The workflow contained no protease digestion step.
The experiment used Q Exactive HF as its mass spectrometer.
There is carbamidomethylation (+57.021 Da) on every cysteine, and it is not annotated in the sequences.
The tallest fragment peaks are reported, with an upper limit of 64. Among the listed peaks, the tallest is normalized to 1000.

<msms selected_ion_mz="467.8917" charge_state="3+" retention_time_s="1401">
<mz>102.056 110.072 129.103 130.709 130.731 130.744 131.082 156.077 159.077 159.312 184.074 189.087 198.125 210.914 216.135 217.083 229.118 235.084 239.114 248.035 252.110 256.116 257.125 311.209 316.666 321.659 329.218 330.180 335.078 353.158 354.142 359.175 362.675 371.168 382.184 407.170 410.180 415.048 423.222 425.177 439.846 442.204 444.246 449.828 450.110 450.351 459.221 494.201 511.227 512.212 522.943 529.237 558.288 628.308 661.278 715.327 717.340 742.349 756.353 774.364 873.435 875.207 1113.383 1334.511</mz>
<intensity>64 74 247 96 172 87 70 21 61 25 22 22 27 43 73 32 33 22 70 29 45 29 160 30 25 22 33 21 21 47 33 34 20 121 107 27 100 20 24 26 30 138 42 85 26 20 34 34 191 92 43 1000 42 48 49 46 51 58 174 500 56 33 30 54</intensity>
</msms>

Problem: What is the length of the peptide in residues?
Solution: Its length is 14 residues.

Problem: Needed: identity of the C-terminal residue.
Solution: It is threonine (T).

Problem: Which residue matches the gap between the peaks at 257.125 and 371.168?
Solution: The separation is 114.043, consistent with asparagine (N) at residue mass 114.043.

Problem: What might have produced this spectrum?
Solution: SKIDSEGGVSANHT
Estimated probability: 98%

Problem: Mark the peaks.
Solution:
| m/z | ion |
|---|---|
| 257.13 | y2 |
| 371.17 | y3 |
| 442.20 | y4 |
| 529.24 | y5 |
| 628.31 | y6 |
| 742.35 | y8 |
| 216.14 | b2 |
| 329.22 | b3 |
| 444.25 | b4 |
| 717.34 | b7 |
| 359.18 | b7^2+ |
| 774.36 | b8 |
| 873.44 | b9 |
| 102.06 | y1-H2O |
| 239.11 | y2-H2O |
| 353.16 | y3-H2O |
| 354.14 | y3-NH3 |
| 425.18 | y4-NH3 |
| 511.23 | y5-H2O |
| 512.21 | y5-NH3 |
| 256.12 | y5-H2O^2+ |
| 362.68 | y8-H2O^2+ |
| 198.13 | b2-H2O |
| 311.21 | b3-H2O |
| 321.66 | b6-H2O^2+ |
| 756.35 | b8-H2O |
| 131.08 | internal-SA-CO |
| 159.08 | internal-SA |
| 189.09 | internal-SE-CO |
| 217.08 | internal-SE |
| 229.12 | internal-ID |
| 252.11 | internal-NH |
| 410.18 | internal-SANH |
| 110.07 | immonium H |

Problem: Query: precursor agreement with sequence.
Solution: With a calculated m/z of 467.8917, the error comes to +0.1 ppm.

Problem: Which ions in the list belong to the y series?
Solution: y2, y3, y4, y5, y6 and y8.

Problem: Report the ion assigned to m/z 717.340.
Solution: The signal at m/z 717.340 is annotated b7: the first 7 residues (SKIDSEG), charge 1+.